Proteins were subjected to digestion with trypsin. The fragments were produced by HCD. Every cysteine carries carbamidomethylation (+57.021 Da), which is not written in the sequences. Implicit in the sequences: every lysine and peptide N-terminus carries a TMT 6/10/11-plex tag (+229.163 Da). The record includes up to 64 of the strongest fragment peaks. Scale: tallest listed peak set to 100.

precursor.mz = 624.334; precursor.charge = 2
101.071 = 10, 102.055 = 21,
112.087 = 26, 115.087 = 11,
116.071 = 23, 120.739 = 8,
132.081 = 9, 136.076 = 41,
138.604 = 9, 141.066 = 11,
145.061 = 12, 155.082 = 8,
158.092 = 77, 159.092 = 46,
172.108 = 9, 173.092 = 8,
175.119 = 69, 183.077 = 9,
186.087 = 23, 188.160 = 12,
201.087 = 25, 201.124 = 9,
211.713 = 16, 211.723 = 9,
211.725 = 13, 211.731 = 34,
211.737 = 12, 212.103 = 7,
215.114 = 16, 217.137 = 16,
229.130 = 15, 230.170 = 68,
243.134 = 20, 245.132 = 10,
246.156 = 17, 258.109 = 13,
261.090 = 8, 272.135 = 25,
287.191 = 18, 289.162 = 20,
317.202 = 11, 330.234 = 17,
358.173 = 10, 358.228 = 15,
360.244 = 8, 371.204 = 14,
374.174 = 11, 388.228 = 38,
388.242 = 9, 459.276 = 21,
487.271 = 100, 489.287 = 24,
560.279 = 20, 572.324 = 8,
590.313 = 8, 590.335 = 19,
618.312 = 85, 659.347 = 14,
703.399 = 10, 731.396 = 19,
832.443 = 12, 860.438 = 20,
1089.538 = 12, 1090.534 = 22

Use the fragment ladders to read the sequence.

Precursor m/z 624.334, charge 2+, neutral mass 1246.653 Da.

Reading from the C-terminal end, the y series starts at water plus a proton (19.018):
y1 175.119: +156.101 = R
y(n) 289.162: +114.043 = maybe N, or G + G
y(n) 388.228: +99.066 = V
From the final y ion to the whole peptide (MH+): 859.43 = a gap of unknown composition

b ladder from the N-terminus, baseline proton = 1.007:
b1 287.191: +286.184 = G with the terminal +229.16
b2 358.228: +71.037 = A
b3 487.271: +129.043 = E
b4 618.312: +131.041 = M
b5 731.396: +113.084 = L/I
b6 860.438: +129.042 = E

Combined: GAEMLEV[114.043]R. These steps give only the mass of each gap. L is written for L/I.

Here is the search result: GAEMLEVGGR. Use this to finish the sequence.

GG accounts for the 114.043 gap (calc. 114.043).
Total: 1246.654 Da calculated, 1246.653 Da from the precursor.

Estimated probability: 99%
Ion assignments: 175.119 is y1 +R; 289.162 is y3 +GG; 388.228 is y4 +V; 287.191 is b1 +G; 358.228 is b2 +A; 487.271 is b3 +E; 618.312 is b4 +M; 731.396 is b5 +L; 860.438 is b6 +E; 158.092 is y1-NH3; 215.114 is y2-NH3; 272.135 is y3-NH3; 371.204 is y4-NH3; 330.234 is a2; 459.276 is a3; 590.313 is a4; 703.399 is a5; 832.443 is a6; 173.092 is AE-CO internal; 183.077 is AE-H2O internal; 201.087 is AE internal; 217.137 is ML-CO internal; 243.134 is LE internal; 245.132 is ML internal; 261.090 is EM internal; 374.174 is EML internal; 102.055 is immonium E; 112.087 is immonium R-NH3; 230.170 is whole tag